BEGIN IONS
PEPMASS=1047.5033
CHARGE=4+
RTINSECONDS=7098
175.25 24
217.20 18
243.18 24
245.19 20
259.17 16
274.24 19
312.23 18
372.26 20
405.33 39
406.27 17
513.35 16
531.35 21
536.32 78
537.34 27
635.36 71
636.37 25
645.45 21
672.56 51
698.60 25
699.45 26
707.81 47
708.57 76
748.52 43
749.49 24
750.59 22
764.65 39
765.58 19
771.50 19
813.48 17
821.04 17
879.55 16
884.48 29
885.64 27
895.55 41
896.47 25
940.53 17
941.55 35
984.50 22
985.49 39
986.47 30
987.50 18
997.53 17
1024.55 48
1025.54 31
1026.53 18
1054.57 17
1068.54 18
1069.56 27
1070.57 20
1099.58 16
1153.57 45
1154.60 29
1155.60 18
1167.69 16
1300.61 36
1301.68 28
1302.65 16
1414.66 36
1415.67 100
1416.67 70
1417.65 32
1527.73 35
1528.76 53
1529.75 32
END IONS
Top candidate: MLGQTPTKEELDAIIEEVDEDGSGTIDFEEFLVMMVR (prob. 0.99)
Modified residues: none
Chemical formula: C181H288N42O65S3
Calculated monoisotopic mass: 4185.9684 Da
Backbone bonds with an ion: 18 of 36
Source protein: Troponin C, skeletal muscle (TNNC2, P02585)
Organism: Homo sapiens
Neutral mass: 4185.984 Da
Fragment annotation:
y11 1415.67
y4 536.32
y11 2+ 708.57
y5 635.36
y11 13C 1416.67
y12 1528.76
b12 2+ 672.56
y8 1024.55
b13 2+ 707.81
y9 1153.57
y6 748.52
y7 895.55
b14 2+ 764.65
y3 405.33
b13 1414.66
y10 1300.61
b14 1527.73
y12 13C 1529.75
y8 13C 1025.54
y9 13C 1154.60
y10 13C 1301.68
y4 13C 537.34
y5 13C 636.37
y7 13C 896.47
y6 13C 749.49
y1 175.25
b5 531.35
b2 245.19
y2 274.24
a2 217.20
b15 2+ 821.04

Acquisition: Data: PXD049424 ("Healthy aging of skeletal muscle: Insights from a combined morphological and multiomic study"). In terms of species, the sample is from Homo sapiens. Recorded for this sample: material: skeletal muscle biopsy; clinical group: healthy (no neuromuscular disorder); extract: whole tissue protein lysate, tryptic digest. The protease here was trypsin. MS2 spectra: HCD, acquired on Orbitrap Fusion Lumos. Fragment masses are of low resolution, good to about 0.5 m/z.